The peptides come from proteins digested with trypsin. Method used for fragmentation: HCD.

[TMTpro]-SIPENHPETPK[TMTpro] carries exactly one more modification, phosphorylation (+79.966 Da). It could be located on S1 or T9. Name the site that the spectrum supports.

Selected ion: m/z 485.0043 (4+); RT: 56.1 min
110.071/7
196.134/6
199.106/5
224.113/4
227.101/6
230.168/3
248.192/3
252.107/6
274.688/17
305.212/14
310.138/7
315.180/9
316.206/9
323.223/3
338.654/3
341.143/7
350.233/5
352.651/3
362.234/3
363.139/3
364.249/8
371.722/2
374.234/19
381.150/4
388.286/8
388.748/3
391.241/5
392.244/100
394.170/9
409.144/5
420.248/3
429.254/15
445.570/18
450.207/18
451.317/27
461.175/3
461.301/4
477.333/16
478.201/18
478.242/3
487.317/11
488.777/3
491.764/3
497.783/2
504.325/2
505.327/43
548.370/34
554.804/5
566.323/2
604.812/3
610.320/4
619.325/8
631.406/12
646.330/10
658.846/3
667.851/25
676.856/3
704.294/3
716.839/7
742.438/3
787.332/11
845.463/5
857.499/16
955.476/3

The modification lies on T9, hence [TMTpro]-SIPENHPET[Phospho]PK[TMTpro]. Putting the modification on T9 matches b1+ at 392.244, b2+ at 505.327 and y9++ at 716.839; putting it on S1 does not.

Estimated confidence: 0.99
What each peak is:
110.071 immonium H
199.106 internal-PE-CO
224.113 internal-NH-CO
227.101 internal-PE
252.107 internal-NH
274.688 y2++
305.212 tag ion
316.206 y3-H3PO4++
341.143 internal-PEN
363.139 internal-ENH-H2O
364.249 a1+
381.150 internal-ENH
392.244 b1+
429.254 y5-H3PO4++
451.317 y1+
477.333 a2+
478.201 internal-PENH
478.242 y5++
487.317 b2-H2O+
491.764 b6++
497.783 y6-H3PO4++
505.327 b2+
548.370 y2+
554.804 y7-H3PO4++
604.812 b8++
619.325 y8-H3PO4++
631.406 y3-H3PO4+
646.330 b9-H3PO4++
667.851 y9-H3PO4++
704.294 internal-PENHPE
716.839 y9++
845.463 b5+
857.499 y5-H3PO4+
955.476 y5+